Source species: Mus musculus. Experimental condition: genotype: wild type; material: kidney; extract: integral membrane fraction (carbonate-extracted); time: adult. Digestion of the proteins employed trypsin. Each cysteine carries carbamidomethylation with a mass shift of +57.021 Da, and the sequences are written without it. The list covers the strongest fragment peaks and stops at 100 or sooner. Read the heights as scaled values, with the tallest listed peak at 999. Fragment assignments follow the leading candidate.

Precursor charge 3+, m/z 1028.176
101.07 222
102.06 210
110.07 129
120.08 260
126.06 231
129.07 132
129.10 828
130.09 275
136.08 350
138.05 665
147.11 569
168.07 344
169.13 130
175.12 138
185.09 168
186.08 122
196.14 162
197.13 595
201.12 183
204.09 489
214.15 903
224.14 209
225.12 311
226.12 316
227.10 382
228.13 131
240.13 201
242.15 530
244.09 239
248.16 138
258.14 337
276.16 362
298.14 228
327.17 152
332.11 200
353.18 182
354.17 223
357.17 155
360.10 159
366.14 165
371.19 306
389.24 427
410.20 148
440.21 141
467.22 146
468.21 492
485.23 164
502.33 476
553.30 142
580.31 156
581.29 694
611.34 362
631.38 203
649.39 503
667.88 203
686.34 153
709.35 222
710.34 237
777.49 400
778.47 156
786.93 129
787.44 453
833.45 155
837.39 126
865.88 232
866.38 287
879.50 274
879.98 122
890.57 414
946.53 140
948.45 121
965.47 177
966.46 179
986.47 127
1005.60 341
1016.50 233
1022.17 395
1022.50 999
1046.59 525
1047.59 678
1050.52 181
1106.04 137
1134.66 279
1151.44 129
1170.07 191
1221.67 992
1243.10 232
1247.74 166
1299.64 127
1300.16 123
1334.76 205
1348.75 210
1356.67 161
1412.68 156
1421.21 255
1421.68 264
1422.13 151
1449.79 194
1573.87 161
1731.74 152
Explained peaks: 1022.50 precursor-NH3+++, 1221.67 y10, 214.15 a2, 129.10 y1-H2O, 581.29 b5-NH3, 147.11 y1, 242.15 b2, 649.39 y5, 468.21 b4-NH3, 502.33 y4, 389.24 y3, 890.57 y7, 777.49 y6, 1022.17 precursor-H2O+++, 611.34 y10++, 276.16 y2, 136.08 Imm-Y, 1005.60 y8, 258.14 y2-H2O, 225.12 b2-NH3, 371.19 b3, 866.38 b14-NH3++, 1134.66 y9, 130.09 y1-NH3, 120.08 Imm-F, 1421.21 y23++, 244.09 internal EN, 710.34 b6-NH3, 865.88 b14-H2O++, 1243.10 y20++, 354.17 b3-NH3, 709.35 b6-H2O, 101.07 a1, 102.06 Imm-E, 224.14 b2-H2O, 1334.76 y11, 667.88 y11++, 631.38 y5-H2O, 332.11 internal SED, 1449.79 y12, 1170.07 y19-NH3++, 201.12 internal IS, 353.18 b3-H2O, 1050.52 y17++, 966.46 b8-NH3, 965.47 b8-H2O, 485.23 b4, 1356.67 y22++, 360.10 internal DDE, 1412.68 y23-NH3++, 580.31 b5-H2O, 357.17 internal LEN, 686.34 b11-H2O++, 1731.74 b14-NH3, 467.22 b4-H2O, 1106.04 y18-NH3++, 228.13 internal NL, 1299.64 y21++, 986.47 y16++
ID: QLENLEQQKYDDEDISEDIKFLLEK (prob. 99%)
Modified residues: none
Monoisotopic mass: 3081.5030 Da
Share of listed intensity explained: 66%
Protein match: V-type proton ATPase subunit H (Atp6v1h, Q8BVE3)
Protein positions: 317-341
Measured neutral mass: 3081.506 Da